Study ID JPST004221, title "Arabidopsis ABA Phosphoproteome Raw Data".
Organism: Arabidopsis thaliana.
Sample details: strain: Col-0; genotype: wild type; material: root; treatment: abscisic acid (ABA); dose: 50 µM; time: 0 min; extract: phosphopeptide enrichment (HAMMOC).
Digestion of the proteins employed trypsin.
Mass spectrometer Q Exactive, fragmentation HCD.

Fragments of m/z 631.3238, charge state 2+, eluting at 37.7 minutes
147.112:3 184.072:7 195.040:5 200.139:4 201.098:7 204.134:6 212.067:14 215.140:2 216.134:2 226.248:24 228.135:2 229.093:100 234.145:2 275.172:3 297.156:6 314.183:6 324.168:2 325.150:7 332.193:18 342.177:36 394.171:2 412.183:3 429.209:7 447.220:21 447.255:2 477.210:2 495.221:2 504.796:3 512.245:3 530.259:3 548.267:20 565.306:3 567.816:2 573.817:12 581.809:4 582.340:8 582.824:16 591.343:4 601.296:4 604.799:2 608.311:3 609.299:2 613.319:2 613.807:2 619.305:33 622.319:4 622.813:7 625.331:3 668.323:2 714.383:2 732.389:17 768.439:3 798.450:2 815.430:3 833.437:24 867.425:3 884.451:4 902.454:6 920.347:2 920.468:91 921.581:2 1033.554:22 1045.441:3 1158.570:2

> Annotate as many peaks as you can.
y1 +K = 147.112; y2 +G = 204.134; y3 +A = 275.172; y4 +G = 332.193; y5 +N[Deamidated] = 447.220; y6 +T = 548.267; y7 +A = 619.305; y8 +L = 732.389; y9 +T = 833.437; y10 +S = 920.468; y11 +I = 1033.554; b2 +NN = 229.093; b3 +I = 342.177; b4 +S = 429.209; b5 +T = 530.259; b7 +LA = 714.383; b8 +T = 815.430; y7-H2O = 601.296; y10-H2O = 902.454; b2-NH3 = 212.067; b3-H2O = 324.168; b3-NH3 = 325.150; b4-NH3 = 412.183; b5-H2O = 512.245; b6-H2O = 625.331; a2 = 201.098; a3 = 314.183; prec-H2O^2+ = 622.319; prec-NH3^2+ = 622.813; NI-CO internal = 200.139; TL internal = 215.140; NI internal = 228.135

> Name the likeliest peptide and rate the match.
NNISTLATN[Deamidated]GAGK, firm, 99%